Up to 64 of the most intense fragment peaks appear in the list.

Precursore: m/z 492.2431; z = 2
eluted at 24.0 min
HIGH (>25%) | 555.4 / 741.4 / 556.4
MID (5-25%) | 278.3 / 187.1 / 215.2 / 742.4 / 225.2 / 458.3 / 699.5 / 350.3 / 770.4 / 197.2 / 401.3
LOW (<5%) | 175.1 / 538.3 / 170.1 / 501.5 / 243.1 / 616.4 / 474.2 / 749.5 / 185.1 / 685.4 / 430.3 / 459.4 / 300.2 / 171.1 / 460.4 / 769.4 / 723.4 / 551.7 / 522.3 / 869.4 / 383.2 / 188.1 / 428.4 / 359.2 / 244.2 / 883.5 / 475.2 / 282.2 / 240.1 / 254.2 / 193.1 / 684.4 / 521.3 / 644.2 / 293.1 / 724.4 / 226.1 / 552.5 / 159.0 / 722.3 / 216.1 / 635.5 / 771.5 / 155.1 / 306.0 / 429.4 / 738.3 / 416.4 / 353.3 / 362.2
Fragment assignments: y1 = 175.1 | y3 = 401.3 | y4 = 458.3 | y5 = 555.4 | y5²⁺ = 278.3 | y7 = 741.4 | b2 = 243.1 | b3 = 300.2 | y3-H2O = 383.2 | y5-NH3 = 538.3 | y7-H2O = 723.4 | b2-H2O = 225.2 | b3-H2O = 282.2 | a2 = 215.2 | y4 isotope = 459.4 | y5 isotope = 556.4 | y7 isotope = 742.4
Proposed peptide: ELGEPGPER
Confidence in the match: 0.99
Chemical formula: C41H66N12O16
Theoretical neutral mass: 982.4720 Da
Error: -0.3 ppm
Intensity explained: 65%
Bond coverage: 6 of 8
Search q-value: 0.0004
Measured neutral mass: 982.472 Da
Residues whose order the peaks leave open: E1-L2, P7-E8

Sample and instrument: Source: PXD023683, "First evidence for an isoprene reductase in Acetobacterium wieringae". Conditions of this sample: organism: enrichment culture (Acetobacterium wieringae and Comamonas sp.); material: cells; medium: H2/bicarbonate minimal medium; treatment: no isoprene; time: 10 days. The protease used was trypsin. The spectra come from Orbitrap Fusion Lumos, and fragmentation was by HCD. The fragment scans are low resolution (about ±0.5 m/z).